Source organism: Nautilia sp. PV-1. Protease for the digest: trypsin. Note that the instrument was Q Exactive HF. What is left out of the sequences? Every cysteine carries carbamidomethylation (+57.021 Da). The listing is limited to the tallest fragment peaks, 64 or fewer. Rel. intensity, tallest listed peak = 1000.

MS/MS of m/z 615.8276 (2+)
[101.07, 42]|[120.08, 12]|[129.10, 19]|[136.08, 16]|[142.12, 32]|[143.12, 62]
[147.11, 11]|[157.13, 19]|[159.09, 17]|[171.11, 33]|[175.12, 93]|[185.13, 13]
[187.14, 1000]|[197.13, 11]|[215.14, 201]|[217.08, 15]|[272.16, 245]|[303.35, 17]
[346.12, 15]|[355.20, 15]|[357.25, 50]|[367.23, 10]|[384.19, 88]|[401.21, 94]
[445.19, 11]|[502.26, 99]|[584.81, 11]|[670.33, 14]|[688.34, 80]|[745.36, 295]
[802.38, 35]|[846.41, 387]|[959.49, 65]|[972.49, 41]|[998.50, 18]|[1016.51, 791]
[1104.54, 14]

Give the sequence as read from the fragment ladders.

Precursor m/z = 615.8276, charge = 2+, neutral mass = 1229.641 Da.

Take water plus a proton (19.018) as the start and read the y series from the C-terminus:
y1 175.12: +156.10 = R
y3 401.21: +226.09 = a gap that could be E + P
y4 502.26: +101.05 = T
y5 688.34: +186.08 = W
y6 745.36: +57.02 = G
y7 846.41: +101.05 = T
y8 959.49: +113.08 = L/I
y9 1016.51: +57.02 = G
The gap from the last y ion to the whole peptide (MH+) is 214.14, which corresponds to a gap that could be L/I + T

From the N-terminus, the b series, with one proton (1.007) as its origin:
b2 215.14: +214.13 = a gap that could be L/I + T
b3 272.16: +57.02 = G

These singly charged ions give only part of the sequence: (214.13 Da)GLTGWT(226.09 Da)R. L = Leu or Ile.

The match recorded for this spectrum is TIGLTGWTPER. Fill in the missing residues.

Gap 214.13 -> TI (214.132)
Gap 226.09 -> PE (226.095)
The peptide's calculated mass is 1229.640 Da.

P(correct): 99%
Peak identities: internal IG-CO (143.12); imm. W (159.09); internal IG (171.11); y1 (175.12); a2 (187.14); b2-H2O (197.13); b2 (215.14); b3 (272.16); b4-H2O (367.23); y3-NH3 (384.19); y3 (401.21); y4 (502.26); y5-H2O (670.33); y5 (688.34); y6 (745.36); y7 (846.41); y8 (959.49); y9-H2O (998.50); y9 (1016.51)